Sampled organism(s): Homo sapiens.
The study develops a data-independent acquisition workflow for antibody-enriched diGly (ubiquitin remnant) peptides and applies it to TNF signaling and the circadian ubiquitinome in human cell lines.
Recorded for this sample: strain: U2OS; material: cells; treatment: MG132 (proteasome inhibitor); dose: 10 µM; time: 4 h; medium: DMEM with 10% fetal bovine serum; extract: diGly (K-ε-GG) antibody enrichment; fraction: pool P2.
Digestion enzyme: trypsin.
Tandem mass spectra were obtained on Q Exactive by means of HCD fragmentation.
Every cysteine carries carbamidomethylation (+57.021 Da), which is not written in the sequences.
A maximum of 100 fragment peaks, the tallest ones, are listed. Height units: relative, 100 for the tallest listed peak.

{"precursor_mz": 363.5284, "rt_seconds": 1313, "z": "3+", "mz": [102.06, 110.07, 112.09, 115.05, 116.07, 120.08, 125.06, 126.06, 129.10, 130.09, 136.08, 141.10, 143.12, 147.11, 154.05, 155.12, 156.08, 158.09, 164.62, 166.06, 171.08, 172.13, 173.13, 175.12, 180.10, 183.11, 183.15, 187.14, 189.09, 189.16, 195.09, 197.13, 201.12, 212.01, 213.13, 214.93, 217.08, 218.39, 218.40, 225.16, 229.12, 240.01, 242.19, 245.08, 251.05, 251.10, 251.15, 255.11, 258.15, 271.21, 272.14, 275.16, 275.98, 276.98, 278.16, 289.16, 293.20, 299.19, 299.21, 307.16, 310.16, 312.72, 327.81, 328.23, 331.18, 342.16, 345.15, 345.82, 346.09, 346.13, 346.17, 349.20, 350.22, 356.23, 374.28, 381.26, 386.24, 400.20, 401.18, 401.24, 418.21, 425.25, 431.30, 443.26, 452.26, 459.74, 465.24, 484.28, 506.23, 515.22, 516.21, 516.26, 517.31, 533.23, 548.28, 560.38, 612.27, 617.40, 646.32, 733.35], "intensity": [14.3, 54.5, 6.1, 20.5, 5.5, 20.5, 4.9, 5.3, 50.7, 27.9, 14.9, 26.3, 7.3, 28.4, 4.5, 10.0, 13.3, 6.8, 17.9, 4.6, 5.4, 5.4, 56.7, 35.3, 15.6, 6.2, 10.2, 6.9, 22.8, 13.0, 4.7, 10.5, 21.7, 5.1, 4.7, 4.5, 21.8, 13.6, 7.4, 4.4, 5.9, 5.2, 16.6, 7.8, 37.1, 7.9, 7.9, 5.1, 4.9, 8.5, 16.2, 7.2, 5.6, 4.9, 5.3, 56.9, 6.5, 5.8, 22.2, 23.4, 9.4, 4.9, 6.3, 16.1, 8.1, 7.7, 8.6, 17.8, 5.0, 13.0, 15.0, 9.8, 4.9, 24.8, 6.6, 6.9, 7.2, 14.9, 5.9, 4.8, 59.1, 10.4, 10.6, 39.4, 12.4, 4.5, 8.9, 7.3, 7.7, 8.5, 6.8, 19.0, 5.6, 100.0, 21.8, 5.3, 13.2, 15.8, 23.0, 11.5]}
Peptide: K[+114.0429]LSLDENR
Posterior probability: 99%
Mods: a diglycine remnant of ubiquitin on K1 | Calculated mass: 1087.5622 Da | Bond coverage: 6 of 7 | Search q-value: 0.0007 | From protein: X-ray radiation resistance-associated protein 1 (XRRA1, Q6P2D8) | Species: Homo sapiens | Observed mass: 1087.563 Da
Fragment assignments: 175.12 y1, 289.16 y2, 418.21 y3, 533.23 y4, 646.32 y5, 733.35 y6, 356.23 b2, 443.26 b3, 158.09 y1-NH3, 272.14 y2-NH3, 400.20 y3-H2O, 401.18 y3-NH3, 515.22 y4-H2O, 516.21 y4-NH3, 425.25 b3-H2O, 213.13 b3-H2O(2+), 328.23 a2, 102.06 immonium E, 112.09 immonium R-NH3